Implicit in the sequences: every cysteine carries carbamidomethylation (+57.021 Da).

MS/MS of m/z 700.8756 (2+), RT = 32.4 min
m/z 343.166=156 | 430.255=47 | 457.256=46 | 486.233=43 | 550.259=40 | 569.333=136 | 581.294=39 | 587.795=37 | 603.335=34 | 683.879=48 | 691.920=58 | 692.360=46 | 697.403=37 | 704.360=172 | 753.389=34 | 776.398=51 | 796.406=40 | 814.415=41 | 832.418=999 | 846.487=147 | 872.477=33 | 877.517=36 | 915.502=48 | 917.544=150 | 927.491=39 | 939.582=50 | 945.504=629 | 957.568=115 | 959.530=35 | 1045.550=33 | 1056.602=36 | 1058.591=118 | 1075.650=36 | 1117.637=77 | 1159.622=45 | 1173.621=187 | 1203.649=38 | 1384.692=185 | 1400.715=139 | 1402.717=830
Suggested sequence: NLDILGATAIEDR (0.90)
Monoisotopic mass: 1399.7307 Da; Bond coverage: 5 of 12; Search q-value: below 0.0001; Neutral mass: 1399.737 Da
Ions assigned: 704.36 -> y6+ | 832.42 -> y8+ | 945.50 -> y9+ | 1058.59 -> y10+ | 1173.62 -> y11+ | 343.17 -> b3+ | 569.33 -> b5+ | 814.42 -> y8-H2O+ | 927.49 -> y9-H2O+ | 692.36 -> precursor-NH3++

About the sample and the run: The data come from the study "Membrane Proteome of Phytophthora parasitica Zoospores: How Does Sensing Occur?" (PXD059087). Sample species: Phytophthora nicotianae. The study asks which membrane proteins of Phytophthora parasitica zoospores could mediate environmental sensing, and whether they are polarized between flagella and cell body. Flagella and cell bodies were separated by vortexing, enriched for membrane proteins, gel-fractionated into bands and analysed by label-free LC-MS/MS in four biological replicates per fraction. The sample: material: zoospore flagella membrane fraction; time: zoospore stage; medium: V8 liquid medium, then 2% water agar for 7 days, zoospores released in water; extract: membrane-enriched (Mem-PER), SDS-PAGE gel band in-gel tryptic digest. Protein cleavage by trypsin. Recorded on timsTOF Pro.